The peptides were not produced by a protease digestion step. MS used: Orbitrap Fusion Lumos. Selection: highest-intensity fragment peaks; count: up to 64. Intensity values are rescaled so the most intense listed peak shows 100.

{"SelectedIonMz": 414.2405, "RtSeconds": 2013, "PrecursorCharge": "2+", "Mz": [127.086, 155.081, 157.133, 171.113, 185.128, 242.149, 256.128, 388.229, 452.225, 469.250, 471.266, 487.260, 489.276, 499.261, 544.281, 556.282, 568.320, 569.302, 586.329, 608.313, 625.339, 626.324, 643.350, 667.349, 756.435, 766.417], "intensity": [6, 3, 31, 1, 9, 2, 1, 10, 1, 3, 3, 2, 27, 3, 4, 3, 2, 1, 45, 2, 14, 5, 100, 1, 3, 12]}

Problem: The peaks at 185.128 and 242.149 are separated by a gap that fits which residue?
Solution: Spacing 57.021 -> glycine (G), residue mass 57.021.

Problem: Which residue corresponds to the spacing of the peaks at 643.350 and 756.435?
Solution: Observed difference: 113.085. Matching residue: leucine or isoleucine (L/I). Residue mass: 113.084.

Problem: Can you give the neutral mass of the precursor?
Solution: 826.466 Da, where the mass equals 2 times (m/z − 1.00728).

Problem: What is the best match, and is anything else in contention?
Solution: ALGPTGRGV - 0.99

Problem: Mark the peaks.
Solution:
* 388.229 = y4
* 489.276 = y5
* 586.329 = y6
* 643.350 = y7
* 756.435 = y8
* 185.128 = b2
* 242.149 = b3
* 471.266 = y5-H2O
* 568.320 = y6-H2O
* 569.302 = y6-NH3
* 625.339 = y7-H2O
* 626.324 = y7-NH3
* 157.133 = a2
* 127.086 = internal GP-CO
* 155.081 = internal GP
* 171.113 = internal LG
* 256.128 = internal GPT
* 469.250 = internal PTGRG

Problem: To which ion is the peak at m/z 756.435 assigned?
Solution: It is y8 at m/z 756.435: the last 8 residues (LGPTGRGV), charge 1+.

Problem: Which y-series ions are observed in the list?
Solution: y4, y5, y6, y7 and y8.